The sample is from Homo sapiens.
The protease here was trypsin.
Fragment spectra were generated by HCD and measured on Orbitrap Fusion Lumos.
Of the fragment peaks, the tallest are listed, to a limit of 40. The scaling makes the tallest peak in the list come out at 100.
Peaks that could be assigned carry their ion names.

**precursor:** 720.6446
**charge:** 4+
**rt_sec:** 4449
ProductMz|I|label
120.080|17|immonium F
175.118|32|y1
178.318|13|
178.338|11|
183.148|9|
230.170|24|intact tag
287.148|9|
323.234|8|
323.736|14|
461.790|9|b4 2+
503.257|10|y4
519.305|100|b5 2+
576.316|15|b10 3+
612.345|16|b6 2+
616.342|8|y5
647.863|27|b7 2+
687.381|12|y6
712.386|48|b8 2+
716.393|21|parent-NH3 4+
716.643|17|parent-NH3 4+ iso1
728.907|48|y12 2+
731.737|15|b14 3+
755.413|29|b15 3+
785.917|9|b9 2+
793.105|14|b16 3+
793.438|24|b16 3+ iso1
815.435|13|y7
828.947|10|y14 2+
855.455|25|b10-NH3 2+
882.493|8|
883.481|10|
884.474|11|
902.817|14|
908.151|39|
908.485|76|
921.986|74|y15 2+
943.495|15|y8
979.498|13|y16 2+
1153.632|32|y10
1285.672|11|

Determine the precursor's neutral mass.
By the relation M = (m/z − 1.00728) × 4, M is 2878.549 Da.

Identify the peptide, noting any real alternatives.
#1 [TMT6plex]-SK[TMT6plex]TFDWAEFRPIQQALAQER (0.99)

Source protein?
Myosin phosphatase Rho-interacting protein (MPRIP, Q6WCQ1), residues 540 to 559.

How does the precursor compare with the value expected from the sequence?
Using the theoretical m/z of 720.6447, one obtains an error of -0.1 ppm.

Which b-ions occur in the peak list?
b4, b5, b6, b7, b8, b9, b10, b14, b15 and b16.